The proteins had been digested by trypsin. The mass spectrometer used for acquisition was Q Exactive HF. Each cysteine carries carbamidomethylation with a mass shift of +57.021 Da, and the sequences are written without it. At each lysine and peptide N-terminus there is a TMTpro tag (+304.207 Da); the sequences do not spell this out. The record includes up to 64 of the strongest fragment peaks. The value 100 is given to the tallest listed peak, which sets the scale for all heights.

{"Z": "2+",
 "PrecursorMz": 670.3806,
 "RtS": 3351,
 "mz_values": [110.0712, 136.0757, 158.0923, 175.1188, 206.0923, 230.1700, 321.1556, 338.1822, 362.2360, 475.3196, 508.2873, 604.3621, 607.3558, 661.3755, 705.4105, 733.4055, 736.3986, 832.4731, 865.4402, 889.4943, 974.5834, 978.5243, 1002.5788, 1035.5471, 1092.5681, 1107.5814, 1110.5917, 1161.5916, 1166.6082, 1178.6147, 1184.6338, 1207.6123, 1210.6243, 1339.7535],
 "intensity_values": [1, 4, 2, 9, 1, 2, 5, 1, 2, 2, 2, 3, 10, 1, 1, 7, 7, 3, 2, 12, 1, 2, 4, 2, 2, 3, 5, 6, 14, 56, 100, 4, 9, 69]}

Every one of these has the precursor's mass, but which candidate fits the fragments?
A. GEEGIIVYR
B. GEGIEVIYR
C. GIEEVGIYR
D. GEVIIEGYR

The answer is C. b and y ions matched: 5 for A, 7 for B, 14 for C and 5 for D.

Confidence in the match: 99%
Fragment annotation:
136.0757: Y immonium
158.0923: y1-NH3
175.1188: y1
321.1556: y2-NH3
338.1822: y2
362.2360: b1
475.3196: b2
508.2873: y4
604.3621: b3
607.3558: y5
661.3755: parent-H2O++
705.4105: a4
733.4055: b4
736.3986: y6
832.4731: b5
865.4402: y7
889.4943: b6
974.5834: a7
978.5243: y8
1002.5788: b7
1339.7535: parent